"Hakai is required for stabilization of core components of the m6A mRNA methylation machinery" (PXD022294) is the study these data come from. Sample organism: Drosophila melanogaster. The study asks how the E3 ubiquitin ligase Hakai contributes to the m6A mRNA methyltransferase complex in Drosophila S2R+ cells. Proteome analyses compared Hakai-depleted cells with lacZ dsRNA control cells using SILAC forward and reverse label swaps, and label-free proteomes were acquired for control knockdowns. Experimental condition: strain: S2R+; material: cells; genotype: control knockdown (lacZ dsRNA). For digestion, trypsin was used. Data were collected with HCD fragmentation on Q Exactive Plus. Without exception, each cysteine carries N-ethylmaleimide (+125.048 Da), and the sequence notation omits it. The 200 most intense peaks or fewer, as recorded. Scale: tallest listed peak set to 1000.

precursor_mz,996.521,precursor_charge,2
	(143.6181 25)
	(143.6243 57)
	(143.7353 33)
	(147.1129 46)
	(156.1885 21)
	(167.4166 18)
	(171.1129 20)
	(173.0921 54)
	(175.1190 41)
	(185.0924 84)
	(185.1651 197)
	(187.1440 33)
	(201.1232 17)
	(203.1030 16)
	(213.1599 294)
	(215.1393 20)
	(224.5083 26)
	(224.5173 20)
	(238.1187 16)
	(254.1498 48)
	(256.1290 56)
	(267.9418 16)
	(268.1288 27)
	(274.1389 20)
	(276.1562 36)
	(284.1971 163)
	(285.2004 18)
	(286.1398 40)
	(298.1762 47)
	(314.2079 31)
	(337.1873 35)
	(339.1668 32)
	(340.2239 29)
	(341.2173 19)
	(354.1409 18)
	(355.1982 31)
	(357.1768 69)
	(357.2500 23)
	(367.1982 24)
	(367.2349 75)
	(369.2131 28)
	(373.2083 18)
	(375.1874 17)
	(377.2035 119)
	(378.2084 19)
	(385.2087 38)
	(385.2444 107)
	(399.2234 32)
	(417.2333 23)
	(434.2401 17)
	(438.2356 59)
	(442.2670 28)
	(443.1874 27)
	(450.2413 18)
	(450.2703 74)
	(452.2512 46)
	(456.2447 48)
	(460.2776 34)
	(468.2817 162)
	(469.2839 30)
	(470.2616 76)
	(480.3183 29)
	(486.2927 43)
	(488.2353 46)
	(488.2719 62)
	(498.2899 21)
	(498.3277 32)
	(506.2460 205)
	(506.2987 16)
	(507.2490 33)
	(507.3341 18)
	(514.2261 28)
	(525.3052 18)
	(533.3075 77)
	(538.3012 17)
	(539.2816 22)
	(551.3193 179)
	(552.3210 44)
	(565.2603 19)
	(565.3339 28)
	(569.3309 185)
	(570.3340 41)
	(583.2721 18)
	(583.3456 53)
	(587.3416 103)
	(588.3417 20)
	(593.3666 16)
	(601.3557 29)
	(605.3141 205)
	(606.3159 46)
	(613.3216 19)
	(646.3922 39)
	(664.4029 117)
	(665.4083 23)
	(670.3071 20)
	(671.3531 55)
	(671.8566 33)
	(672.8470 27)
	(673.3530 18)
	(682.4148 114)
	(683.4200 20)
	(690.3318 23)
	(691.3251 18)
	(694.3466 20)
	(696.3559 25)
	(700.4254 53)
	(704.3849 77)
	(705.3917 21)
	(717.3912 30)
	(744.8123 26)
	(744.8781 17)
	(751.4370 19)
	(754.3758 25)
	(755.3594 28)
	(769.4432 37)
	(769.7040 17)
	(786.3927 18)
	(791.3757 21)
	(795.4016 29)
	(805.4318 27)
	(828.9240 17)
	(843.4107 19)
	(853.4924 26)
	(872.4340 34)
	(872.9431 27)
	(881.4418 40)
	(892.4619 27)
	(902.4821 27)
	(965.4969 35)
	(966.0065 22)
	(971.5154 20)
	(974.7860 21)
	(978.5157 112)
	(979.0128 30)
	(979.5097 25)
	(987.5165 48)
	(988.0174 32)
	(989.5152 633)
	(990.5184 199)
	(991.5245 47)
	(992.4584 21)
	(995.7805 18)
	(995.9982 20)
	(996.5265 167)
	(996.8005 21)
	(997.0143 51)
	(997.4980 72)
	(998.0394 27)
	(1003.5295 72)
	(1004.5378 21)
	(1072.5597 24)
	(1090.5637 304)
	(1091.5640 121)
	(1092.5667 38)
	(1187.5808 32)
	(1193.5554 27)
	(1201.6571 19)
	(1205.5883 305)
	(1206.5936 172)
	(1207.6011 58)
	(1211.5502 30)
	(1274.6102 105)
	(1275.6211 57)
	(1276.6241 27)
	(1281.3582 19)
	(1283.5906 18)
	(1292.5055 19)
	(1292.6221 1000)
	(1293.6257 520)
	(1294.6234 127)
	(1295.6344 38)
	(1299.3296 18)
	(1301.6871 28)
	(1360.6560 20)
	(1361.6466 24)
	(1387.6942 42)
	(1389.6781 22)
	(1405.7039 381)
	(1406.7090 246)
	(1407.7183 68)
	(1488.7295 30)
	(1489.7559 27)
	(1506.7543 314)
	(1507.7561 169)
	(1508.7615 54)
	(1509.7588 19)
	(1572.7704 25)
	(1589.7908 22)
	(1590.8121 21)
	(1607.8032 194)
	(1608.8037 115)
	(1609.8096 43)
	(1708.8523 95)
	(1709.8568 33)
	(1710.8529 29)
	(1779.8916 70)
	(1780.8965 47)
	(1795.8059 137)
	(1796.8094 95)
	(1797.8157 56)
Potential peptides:
1) IVATTTLSDTPSTVVETEK (confidence 99%)
PTMs: none | Calculated monoisotopic mass: 1991.0310 Da | Share of listed intensity explained: 72% | Order taken from the database: I1-V2
Identified fragments:
147.1129  y1
171.1129  VA internal
173.0921  AT internal
185.0924  PS internal
185.1651  a2
187.1440  TL-28 internal
201.1232  LS internal
203.1030  TT internal
213.1599  b2
215.1393  TL internal
256.1290  ATT-18 internal
268.1288  TPS-18 internal
274.1389  ATT internal
276.1562  y2
284.1971  b3
285.2004  b3 13C
286.1398  TPS internal
357.2500  a4
367.2349  b4-18
373.2083  VATT internal
375.1874  ATTT internal
377.2035  y3
378.2084  y3 13C
385.2087  PSTV internal
385.2444  b4
417.2333  TTTL internal
468.2817  b5-18
469.2839  b5-18 13C
486.2927  b5
488.2353  y4-18
506.2460  y4
507.2490  y4 13C
569.3309  b6-18
570.3340  b6-18 13C
587.3416  b6
588.3417  b6 13C
605.3141  y5
606.3159  y5 13C
613.3216  PSTVVE internal
682.4148  b7-18
683.4200  b7-18 13C
694.3466  y13-18^2
700.4254  b7
704.3849  y6
705.3917  y6 13C
744.8781  y14-18^2
769.4432  b8-18
795.4016  y15-18^2
805.4318  y7
881.4418  y17-18^2
892.4619  y8
902.4821  b9
987.5165  p-18^2
988.0174  p-18^2 13C
989.5152  y9
990.5184  y9 13C
991.5245  y9 13C2
996.5265  p^2
1003.5295  b10
1004.5378  b10 13C
1072.5597  y10-18
1090.5637  y10
1091.5640  y10 13C
1092.5667  y10 13C2
1187.5808  y11-18
1205.5883  y11
1206.5936  y11 13C
1207.6011  y11 13C2
1274.6102  y12-18
1275.6211  y12-18 13C
1276.6241  y12-18 13C2
1292.6221  y12
1293.6257  y12 13C
1294.6234  y12 13C2
1295.6344  y12 13C3
1387.6942  y13-18
1405.7039  y13
1406.7090  y13 13C
1407.7183  y13 13C2
1506.7543  y14
1507.7561  y14 13C
1508.7615  y14 13C2
1509.7588  y14 13C3
1589.7908  y15-18
1607.8032  y15
1608.8037  y15 13C
1609.8096  y15 13C2
1708.8523  y16
1709.8568  y16 13C
1710.8529  y16 13C2
1779.8916  y17
1780.8965  y17 13C